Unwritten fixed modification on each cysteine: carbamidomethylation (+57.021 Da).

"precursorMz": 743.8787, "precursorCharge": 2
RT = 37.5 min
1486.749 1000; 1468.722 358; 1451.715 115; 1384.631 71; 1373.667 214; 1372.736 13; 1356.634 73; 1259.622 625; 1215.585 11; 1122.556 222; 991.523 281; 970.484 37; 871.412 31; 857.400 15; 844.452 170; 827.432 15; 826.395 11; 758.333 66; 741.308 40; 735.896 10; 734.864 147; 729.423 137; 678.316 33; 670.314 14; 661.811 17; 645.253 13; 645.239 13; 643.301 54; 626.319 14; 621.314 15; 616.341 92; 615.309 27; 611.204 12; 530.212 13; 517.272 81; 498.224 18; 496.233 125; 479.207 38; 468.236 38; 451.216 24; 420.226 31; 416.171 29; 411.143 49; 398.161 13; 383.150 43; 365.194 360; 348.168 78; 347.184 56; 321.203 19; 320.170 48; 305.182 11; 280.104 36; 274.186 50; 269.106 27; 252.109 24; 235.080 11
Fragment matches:
mz,ion
1486.749,precursor
1259.622,y10
365.194,b3
991.523,y8
1122.556,y9
1373.667,y11
844.452,y7
734.864,precursor-H2O++
729.423,y6
496.233,b4
616.341,y5
517.272,y4
348.168,b3-NH3
1356.634,y11-NH3
758.333,b6
347.184,b3-H2O
643.301,b5
274.186,y2
383.150,NHM internal
741.308,b6-NH3
479.207,b4-NH3
468.236,a4
970.484,b8
871.412,b7
615.309,a5
269.106,HM internal
252.109,NH internal
621.314,y10-H2O++
827.432,y7-NH3
Best match: INHMFDLVNEVR 0.99
Modifications: none; Formula: C65H103N19O19S; Theoretical neutral mass: 1485.7398 Da; Precursor mass error: +2.0 ppm; Share of listed intensity explained: 80%; Backbone bonds with an ion: 9 of 11; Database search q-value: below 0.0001; Protein: NAD(P)H:FMN oxidoreductase family protein (CCNA_01516, A0A0H3C7J6); Neutral mass: 1485.743 Da; Order taken from the database: N9-E10, V11-R12

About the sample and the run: The sample was obtained from Caulobacter vibrioides NA1000. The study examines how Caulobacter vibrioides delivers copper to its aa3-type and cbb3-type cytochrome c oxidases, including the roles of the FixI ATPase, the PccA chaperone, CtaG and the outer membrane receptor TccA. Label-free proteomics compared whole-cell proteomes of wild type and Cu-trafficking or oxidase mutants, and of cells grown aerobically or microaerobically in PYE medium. Conditions of this sample: strain: NA1000; material: whole cells. enzyme=trypsin. MS instrument: timsTOF Pro.